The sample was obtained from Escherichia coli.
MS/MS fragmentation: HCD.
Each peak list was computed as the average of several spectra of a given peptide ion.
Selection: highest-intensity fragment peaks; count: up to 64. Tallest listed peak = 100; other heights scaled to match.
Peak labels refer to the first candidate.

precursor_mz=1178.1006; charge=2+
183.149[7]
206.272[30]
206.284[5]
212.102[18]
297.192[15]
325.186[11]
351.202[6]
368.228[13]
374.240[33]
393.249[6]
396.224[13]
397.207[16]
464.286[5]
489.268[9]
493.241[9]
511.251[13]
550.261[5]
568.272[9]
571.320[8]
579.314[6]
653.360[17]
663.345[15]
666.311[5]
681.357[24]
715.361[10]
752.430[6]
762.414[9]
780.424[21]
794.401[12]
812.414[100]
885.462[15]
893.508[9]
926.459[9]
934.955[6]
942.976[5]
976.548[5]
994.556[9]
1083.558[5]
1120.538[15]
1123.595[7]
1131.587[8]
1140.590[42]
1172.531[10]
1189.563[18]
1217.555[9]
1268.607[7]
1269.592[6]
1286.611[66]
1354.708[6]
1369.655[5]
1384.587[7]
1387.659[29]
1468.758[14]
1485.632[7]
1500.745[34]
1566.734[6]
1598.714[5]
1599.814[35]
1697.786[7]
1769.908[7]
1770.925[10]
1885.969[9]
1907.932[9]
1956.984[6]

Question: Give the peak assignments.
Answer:
| m/z | ion |
|---|---|
| 374.240 | y(4) |
| 489.268 | y(5) |
| 715.361 | y(7) |
| 812.414 | y(8) |
| 926.459 | y(9) |
| 1120.538 | y(10) |
| 212.102 | b(3) |
| 325.186 | b(4) |
| 396.224 | b(5) |
| 511.251 | b(6) |
| 568.272 | b(7) |
| 681.357 | b(8) |
| 780.424 | b(9) |
| 893.508 | b(10) |
| 794.401 | y(8)-H2O |
| 1189.563 | y(11)-H2O |
| 1286.611 | y(12)-H2O |
| 1769.908 | y(16)-H2O |
| 885.462 | y(16)-H2O++ |
| 1140.590 | y(22)-H2O++ |
| 493.241 | b(6)-H2O |
| 550.261 | b(7)-H2O |
| 663.345 | b(8)-H2O |
| 762.414 | b(9)-H2O |
| 297.192 | a(4) |
| 368.228 | a(5) |
| 653.360 | a(8) |
| 752.430 | a(9) |
| 397.207 | int. PLAD |
| 1770.925 | y(16)-H2O isotope |

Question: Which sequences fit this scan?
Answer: GGPLADGIVIT[Carbamidomethyl]PSH[Carbamidomethyl]NPPEDGGIK - 99%

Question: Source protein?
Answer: Phosphoglucomutase (pgm, P36938), residues 134 to 156.

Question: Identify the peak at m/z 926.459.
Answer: mz=926.459; ion=y(9); description=the last 9 residues (NPPEDGGIK), charge 1+

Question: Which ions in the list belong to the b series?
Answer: b3, b4, b5, b6, b7, b8, b9 and b10.